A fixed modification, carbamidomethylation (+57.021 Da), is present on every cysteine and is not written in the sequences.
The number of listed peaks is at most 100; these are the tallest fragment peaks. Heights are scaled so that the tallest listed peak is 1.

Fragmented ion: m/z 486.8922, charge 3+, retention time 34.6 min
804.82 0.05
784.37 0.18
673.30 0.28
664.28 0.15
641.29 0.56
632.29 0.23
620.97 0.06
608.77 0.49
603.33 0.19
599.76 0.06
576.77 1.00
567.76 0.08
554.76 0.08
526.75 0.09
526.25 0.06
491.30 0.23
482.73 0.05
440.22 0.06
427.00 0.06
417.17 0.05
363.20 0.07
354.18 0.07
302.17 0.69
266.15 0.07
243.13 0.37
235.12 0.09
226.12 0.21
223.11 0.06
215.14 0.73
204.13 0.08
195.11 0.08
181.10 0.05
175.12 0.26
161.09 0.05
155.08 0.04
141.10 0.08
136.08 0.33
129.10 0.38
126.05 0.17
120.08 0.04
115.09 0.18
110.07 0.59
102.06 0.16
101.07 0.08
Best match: IETSYM(+15.99)DGTNRR
Posterior probability: 0.90
Mods: oxidation on M6
Share of listed intensity explained: 59%
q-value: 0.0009
Protein's organism: Homo sapiens
Measured neutral mass: 1457.655 Da
Order not fixed by the main ion series: T3-D7, G8-R11
Annotation:
102.06: imm E
136.08: imm Y
175.12: y1
215.14: a2
243.13: b2
302.17: y5++
576.77: y10-CH4SO++
599.76: y10-H2O++
603.33: y5
608.77: y10++
641.29: y11-CH4SO++
664.28: y11-H2O++
673.30: y11++

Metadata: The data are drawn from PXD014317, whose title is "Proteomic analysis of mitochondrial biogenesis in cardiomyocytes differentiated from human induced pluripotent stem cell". The study covers Homo sapiens and Mus musculus. The study asks which mitochondrial pathways and regulators change during differentiation and maturation of cardiomyocytes derived from human induced pluripotent stem cells. Mitochondria-enriched protein extracts from cardiomyocytes made from cardiac-fibroblast- or dermal-fibroblast-derived iPSC lines were profiled at several differentiation days (about 12 to 115), and neonatal and adult mouse hearts were profiled for comparison. Digestion protease: trypsin. The instrument was Q Exactive.